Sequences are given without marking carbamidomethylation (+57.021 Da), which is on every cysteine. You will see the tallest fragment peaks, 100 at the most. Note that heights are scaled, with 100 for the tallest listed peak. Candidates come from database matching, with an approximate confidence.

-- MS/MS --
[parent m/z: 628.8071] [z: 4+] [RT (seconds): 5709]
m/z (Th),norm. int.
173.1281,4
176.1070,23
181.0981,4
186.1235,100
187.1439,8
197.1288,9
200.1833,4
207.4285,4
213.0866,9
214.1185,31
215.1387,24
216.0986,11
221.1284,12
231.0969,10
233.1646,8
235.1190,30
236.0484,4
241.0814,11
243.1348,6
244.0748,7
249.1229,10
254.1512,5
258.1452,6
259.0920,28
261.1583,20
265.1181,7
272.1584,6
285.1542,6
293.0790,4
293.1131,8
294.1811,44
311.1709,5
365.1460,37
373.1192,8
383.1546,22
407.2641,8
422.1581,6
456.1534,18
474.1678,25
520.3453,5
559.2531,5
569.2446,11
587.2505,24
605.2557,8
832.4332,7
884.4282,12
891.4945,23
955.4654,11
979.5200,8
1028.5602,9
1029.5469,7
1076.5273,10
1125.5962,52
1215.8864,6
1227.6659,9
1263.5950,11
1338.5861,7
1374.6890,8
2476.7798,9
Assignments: 213.0866 [b2-18]; 231.0969 [b2]; 294.1811 [y2]; 373.1192 [b3-18]; 407.2641 [y3]; 422.1581 [internal YEE]; 474.1678 [b4-18]; 520.3453 [y4]; 587.2505 [b5-18]; 605.2557 [b5]; 891.4945 [y7]; 1028.5602 [y8]; 1125.5962 [y9]
Top candidate: ETCTLYEEIFTPHQNELLFK
Assignment confidence: 0.90
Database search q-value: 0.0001 | From protein: Polyribonucleotide nucleotidyltransferase (pnp, A0AB37UYY1) | Position in protein: 215-234 | Species: Helicobacter pylori | Precursor neutral mass: 2511.199 Da | Residues whose order the peaks leave open: E1-T2, C3-L5, Y6-T11, Q14-E16, F19-K20

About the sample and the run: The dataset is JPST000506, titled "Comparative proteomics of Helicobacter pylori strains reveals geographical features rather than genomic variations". Sample conditions: organism: Helicobacter pylori. Protease used: trypsin.